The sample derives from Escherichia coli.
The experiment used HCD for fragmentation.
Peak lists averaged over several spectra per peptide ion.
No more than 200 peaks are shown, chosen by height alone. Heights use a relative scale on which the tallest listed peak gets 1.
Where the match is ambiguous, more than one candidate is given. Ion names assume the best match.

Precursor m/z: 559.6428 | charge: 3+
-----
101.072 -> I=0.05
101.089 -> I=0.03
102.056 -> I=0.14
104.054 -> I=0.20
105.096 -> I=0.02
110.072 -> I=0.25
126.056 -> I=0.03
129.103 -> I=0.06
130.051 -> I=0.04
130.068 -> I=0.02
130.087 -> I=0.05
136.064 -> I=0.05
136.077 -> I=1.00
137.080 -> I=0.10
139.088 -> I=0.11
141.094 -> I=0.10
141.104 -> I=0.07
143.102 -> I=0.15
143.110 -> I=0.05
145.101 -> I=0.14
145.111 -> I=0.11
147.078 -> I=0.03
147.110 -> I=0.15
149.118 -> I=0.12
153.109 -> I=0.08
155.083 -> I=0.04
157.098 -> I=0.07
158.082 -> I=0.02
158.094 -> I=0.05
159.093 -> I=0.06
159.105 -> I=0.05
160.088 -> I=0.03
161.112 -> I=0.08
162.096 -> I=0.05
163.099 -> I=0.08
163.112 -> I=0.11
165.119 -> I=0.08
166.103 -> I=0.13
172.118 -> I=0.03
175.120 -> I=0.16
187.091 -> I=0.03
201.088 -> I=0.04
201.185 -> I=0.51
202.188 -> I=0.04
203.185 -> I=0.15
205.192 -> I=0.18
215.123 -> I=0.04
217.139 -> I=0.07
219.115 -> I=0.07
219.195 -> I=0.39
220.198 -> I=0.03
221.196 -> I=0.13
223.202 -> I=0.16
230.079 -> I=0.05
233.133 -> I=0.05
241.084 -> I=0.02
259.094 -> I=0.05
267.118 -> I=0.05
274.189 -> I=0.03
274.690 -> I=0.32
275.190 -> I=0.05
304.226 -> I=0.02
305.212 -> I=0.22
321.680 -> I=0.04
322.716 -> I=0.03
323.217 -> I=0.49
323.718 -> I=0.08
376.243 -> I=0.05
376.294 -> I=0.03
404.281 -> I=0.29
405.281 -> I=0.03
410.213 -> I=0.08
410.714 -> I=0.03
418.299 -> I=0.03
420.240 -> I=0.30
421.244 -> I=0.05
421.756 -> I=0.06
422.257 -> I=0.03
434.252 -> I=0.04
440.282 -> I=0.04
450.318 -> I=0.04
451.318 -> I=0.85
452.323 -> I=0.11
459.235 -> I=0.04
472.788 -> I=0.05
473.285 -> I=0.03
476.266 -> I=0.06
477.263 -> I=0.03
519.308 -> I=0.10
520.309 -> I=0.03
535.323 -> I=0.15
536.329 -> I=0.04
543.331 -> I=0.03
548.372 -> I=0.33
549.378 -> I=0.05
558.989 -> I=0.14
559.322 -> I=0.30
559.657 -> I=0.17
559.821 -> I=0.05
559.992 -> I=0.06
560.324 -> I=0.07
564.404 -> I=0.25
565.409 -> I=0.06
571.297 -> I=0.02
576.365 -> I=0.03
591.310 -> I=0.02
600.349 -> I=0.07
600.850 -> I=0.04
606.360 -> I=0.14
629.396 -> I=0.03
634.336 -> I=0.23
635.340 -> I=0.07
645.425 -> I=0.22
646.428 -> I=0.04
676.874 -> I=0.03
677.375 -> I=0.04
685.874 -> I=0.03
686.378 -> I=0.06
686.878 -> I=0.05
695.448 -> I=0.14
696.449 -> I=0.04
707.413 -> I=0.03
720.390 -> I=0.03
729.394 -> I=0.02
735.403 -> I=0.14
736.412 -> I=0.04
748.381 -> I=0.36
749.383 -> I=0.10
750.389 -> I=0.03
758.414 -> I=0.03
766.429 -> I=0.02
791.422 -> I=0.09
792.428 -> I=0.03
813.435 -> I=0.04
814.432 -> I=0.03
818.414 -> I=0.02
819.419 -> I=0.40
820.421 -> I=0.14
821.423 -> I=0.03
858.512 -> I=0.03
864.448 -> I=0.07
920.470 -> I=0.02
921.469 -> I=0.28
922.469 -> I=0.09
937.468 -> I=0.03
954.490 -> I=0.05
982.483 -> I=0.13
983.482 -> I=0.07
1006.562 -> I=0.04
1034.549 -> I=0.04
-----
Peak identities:
- 136.077: Imm-Y
- 451.318: y1
- 819.419: b5
- 748.381: b4
- 420.240: b1
- 564.404: y2
- 634.336: b3
- 305.212: cleaved tag
- 104.054: Imm-M
- 820.421: b5 isotope
- 695.448: y3
- 982.483: b6
- 452.323: y1 isotope
- 519.308: b2
- 749.383: b4 isotope
- 137.080: Imm-Y isotope
- 791.422: a5
- 983.482: b6 isotope
- 635.340: b3 isotope
- 565.409: y2 isotope
- 421.244: b1 isotope
- 954.490: a6
- 696.449: y3 isotope
- 858.512: y4
- 821.423: b5 2nd isotope
- 520.309: b2 isotope
- 750.389: b4 2nd isotope
- 720.390: a4
- 274.189: y2-NH3 2+
- 792.428: a5 isotope
- 571.297: y7-NH3 2+
Sequences that fit:
- (itraq8)-DVDNAYMIK(itraq8)	0.99
Modifications: an iTRAQ 8-plex tag on the N-terminus and an iTRAQ 8-plex tag on K9; Cleavages seen: 8 of 8; Order not shown by the fragments: none